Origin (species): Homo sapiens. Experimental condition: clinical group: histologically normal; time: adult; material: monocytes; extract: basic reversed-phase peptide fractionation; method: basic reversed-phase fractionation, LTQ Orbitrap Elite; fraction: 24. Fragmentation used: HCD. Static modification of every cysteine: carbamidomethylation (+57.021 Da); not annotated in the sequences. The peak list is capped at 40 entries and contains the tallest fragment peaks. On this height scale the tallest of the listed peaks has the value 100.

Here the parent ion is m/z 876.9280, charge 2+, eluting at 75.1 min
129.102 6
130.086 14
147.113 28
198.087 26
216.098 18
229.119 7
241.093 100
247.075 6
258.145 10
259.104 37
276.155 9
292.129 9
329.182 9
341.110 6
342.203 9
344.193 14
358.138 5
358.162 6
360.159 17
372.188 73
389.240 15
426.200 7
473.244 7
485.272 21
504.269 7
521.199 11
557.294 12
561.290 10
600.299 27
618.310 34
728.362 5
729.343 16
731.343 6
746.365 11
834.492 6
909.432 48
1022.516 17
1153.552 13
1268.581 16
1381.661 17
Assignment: [Carbamyl]-SQILDMIYQGGDLEK
Chance of being right: 99%
Error: +0.8 ppm | Observed mass: 1751.841 Da | Order not shown by the fragments: S1-Q2
Marked peaks: 147.113 y1; 276.155 y2; 389.240 y3; 504.269 y4; 561.290 y5; 618.310 y6; 746.365 y7; 909.432 y8; 1022.516 y9; 1153.552 y10; 1268.581 y11; 1381.661 y12; 259.104 b2; 372.188 b3; 485.272 b4; 600.299 b5; 731.343 b6; 129.102 y1-H2O; 130.086 y1-NH3; 258.145 y2-H2O; 728.362 y7-H2O; 729.343 y7-NH3; 241.093 b2-H2O; 344.193 a3; 229.119 int(LD); 247.075 int(DM); 292.129 int(YQ); 342.203 int(ILD); 358.138 int(QGGD); 358.162 int(DLE); 360.159 int(LDM); 473.244 int(ILDM)